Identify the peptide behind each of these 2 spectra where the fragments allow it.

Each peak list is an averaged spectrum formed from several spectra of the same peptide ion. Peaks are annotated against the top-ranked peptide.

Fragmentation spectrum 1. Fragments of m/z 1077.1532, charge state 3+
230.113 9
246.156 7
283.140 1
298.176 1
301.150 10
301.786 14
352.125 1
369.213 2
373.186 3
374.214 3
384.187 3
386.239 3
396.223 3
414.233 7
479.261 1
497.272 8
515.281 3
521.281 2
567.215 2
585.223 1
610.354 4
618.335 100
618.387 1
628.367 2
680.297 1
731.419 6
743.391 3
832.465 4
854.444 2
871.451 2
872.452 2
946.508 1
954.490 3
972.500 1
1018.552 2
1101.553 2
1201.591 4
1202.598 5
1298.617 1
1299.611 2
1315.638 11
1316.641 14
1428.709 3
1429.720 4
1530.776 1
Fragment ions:
  246.156 y2
  374.214 y3
  521.281 y4
  618.335 y5
  731.419 y6
  832.465 y7
  946.508 y8
  230.113 b3
  301.150 b4
  414.233 b5
  515.281 b6
  628.367 b7
  743.391 b8
  871.451 b10
  972.500 b11
  1201.591 y11-NH3
  1315.638 y12-NH3
  1428.709 y13-NH3
  283.140 b4-H2O
  396.223 b5-H2O
  497.272 b6-H2O
  610.354 b7-H2O
  954.490 b11-H2O
  1101.553 b12-H2O
  386.239 a5
  373.186 internal PFQ
  1202.598 y11-NH3 iso1
  1316.641 y12-NH3 iso1
  1429.720 y13-NH3 iso1
Putative peptide: TGAALTLDGATFSS[+79.9663]ET[+79.9663]TLNNGTNTIPFQAR [speculative, 10%]; TGAALTLDGATFSS[+79.9663]ETT[+79.9663]LNNGTNTIPFQAR [speculative, 10%]; TGAALTLDGATFSSET[+79.9663]T[+79.9663]LNNGTNTIPFQAR [speculative, 10%]; TGAALTLDGATFS[+79.9663]SET[+79.9663]TLNNGTNTIPFQAR [speculative, 10%]

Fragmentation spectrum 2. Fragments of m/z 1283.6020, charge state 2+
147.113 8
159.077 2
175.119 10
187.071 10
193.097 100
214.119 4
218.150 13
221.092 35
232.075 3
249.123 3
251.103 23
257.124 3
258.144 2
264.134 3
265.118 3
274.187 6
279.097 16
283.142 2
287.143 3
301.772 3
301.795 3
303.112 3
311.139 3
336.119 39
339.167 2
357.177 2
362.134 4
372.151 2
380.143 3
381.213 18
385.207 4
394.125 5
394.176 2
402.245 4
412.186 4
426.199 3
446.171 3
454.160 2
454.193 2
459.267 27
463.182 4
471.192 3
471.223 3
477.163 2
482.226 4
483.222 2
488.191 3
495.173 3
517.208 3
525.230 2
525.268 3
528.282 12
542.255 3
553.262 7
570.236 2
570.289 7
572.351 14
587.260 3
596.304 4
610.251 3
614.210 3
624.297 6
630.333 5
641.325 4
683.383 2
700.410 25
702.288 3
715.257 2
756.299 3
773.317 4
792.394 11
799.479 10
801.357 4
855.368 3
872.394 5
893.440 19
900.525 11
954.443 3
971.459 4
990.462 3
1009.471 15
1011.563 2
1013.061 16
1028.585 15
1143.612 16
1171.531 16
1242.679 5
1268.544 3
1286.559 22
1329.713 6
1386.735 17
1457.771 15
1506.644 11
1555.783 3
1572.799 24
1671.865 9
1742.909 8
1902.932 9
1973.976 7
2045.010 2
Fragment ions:
  175.119 y1
  274.187 y2
  402.245 y3
  459.267 y4
  572.351 y5
  700.410 y6
  799.479 y7
  900.525 y8
  1028.585 y9
  1143.612 y10
  1242.679 y11
  187.071 b2
  385.207 b4
  570.289 b6
  641.325 b7
  683.383 y6-NH3
  1011.563 y9-NH3
  954.443 y18-H2O 2+
  482.226 b5-NH3
  553.262 b6-NH3
  624.297 b7-NH3
  159.077 a2
  258.144 a3
  257.124 internal NAA
  357.177 internal AVDA
  483.222 b5-NH3 iso1
Putative peptide: GEVVNAACAVDAGS[+79.9663]VDQTVQLGQVR [firm, 99%]

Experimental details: Biological source: Escherichia coli. These are HCD spectra.